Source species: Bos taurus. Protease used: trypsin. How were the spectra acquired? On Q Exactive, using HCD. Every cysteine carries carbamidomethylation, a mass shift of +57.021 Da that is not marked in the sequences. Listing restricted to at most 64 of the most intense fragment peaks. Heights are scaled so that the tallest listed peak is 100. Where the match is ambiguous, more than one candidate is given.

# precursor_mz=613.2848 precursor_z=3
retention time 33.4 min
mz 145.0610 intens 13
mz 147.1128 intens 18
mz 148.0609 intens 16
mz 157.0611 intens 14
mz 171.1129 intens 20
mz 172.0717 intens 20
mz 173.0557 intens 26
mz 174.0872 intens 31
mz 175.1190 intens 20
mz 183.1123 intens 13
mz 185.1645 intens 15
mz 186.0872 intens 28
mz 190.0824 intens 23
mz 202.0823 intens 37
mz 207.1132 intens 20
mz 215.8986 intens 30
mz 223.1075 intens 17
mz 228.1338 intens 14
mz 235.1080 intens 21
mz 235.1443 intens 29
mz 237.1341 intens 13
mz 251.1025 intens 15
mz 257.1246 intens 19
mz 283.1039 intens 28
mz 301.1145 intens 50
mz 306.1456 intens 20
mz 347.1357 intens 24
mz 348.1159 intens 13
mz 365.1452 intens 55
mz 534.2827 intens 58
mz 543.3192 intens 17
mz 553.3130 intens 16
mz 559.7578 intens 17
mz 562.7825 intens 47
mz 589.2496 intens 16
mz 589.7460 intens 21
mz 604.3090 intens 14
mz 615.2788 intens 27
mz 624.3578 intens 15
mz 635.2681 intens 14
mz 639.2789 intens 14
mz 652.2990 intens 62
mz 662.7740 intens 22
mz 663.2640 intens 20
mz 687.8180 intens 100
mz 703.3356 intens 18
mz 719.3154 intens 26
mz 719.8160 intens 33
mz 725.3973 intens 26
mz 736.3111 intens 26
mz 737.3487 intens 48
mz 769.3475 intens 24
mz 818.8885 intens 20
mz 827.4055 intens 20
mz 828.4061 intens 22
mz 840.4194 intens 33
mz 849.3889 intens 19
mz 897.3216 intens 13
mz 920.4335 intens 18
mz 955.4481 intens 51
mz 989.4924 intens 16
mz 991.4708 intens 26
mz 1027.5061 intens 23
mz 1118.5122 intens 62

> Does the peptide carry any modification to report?
No, none.

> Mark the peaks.
a2 (174.0872), y1 (175.1190), b2 (202.0823), int. VAG (228.1338), int. AGQ (257.1246), b3-18 (347.1357), b3-17 (348.1159), b3 (365.1452), y4 (553.3130), y9^2 (559.7578), y10-17^2 (615.2788), y11^2 (652.2990), y12^2 (687.8180), y6 (725.3973), y13^2 (737.3487), y14^2 (818.8885), y7 (840.4194), y8 (955.4481), y9 (1118.5122)

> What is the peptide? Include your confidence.
NSYVAGQYDDTASYKR [secure]

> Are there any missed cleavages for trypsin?
1 left uncut: after K15.

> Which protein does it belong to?
Glucose-6-phosphate 1-dehydrogenase (G6PD, A0AAA9SCJ6), residues 175 to 190 (other genes whose proteins hold it: 1).

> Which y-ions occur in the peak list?
y1, y4, y6, y7, y8, y9, y11, y12, y13 and y14.